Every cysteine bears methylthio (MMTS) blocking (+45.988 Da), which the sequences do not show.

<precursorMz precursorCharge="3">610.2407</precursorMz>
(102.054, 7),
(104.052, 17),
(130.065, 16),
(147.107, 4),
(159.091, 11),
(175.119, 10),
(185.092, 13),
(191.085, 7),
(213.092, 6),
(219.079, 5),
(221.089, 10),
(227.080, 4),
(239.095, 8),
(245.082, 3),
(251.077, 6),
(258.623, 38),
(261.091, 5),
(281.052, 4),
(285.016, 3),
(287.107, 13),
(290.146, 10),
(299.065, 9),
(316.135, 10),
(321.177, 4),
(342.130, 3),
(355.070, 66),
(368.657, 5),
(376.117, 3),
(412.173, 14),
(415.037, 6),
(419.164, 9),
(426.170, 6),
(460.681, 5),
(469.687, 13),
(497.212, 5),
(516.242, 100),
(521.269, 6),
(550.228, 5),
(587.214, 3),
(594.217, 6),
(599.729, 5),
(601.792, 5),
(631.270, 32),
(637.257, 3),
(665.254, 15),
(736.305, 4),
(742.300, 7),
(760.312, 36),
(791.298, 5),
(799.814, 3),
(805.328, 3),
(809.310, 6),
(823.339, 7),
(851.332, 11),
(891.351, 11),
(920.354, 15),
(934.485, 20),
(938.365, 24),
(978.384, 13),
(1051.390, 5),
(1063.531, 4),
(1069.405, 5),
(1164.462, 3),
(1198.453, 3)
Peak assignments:
m/z 175.119: y1 +R
m/z 290.146: y2 +D
m/z 516.242: y4 +PE
m/z 258.623: y4 2+
m/z 631.270: y5 +D
m/z 316.135: y5 2+
m/z 760.312: y6 +E
m/z 891.351: y7 +M
m/z 978.384: y8 +S
m/z 1164.462: y9 +W
m/z 342.130: b3 +DPE
m/z 594.217: b5 +DH
m/z 665.254: b6 +A
m/z 851.332: b7 +W
m/z 426.170: b7 2+
m/z 938.365: b8 +S
m/z 469.687: b8 2+
m/z 1069.405: b9 +M
m/z 1198.453: b10 +E
m/z 599.729: b10 2+
m/z 742.300: y6-H2O
m/z 799.814: y13-H2O 2+
m/z 920.354: b8-H2O
m/z 460.681: b8-H2O 2+
m/z 1051.390: b9-H2O
m/z 185.092: a2
m/z 637.257: a6
m/z 823.339: a7
m/z 191.085: int SM-CO
m/z 219.079: int SM
m/z 261.091: int ME
m/z 376.117: int MED
m/z 550.228: int PEDHA
m/z 736.305: int PEDHAW
m/z 102.054: E immonium
m/z 104.052: M immonium
m/z 159.091: W immonium
Top candidate: DPEDHAWSMEDPEDR - secure
Modifications: none
Elemental formula: C75H105N21O31S
Precursor error: -0.2 ppm
Cleavages seen: 10 of 14
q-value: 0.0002
Measured neutral mass: 1827.700 Da
Cleavage: one end was not made by the enzyme
Stretches of unproven order: D1-E3, D4-H5, P12-E13

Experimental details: Sampled organism(s): Heligmosomoides polygyrus bakeri. Experimental condition: material: excretory-secretory products; time: L4 stage (6 days post infection). The proteins underwent trypsin digestion. Instrument = LTQ Orbitrap Elite.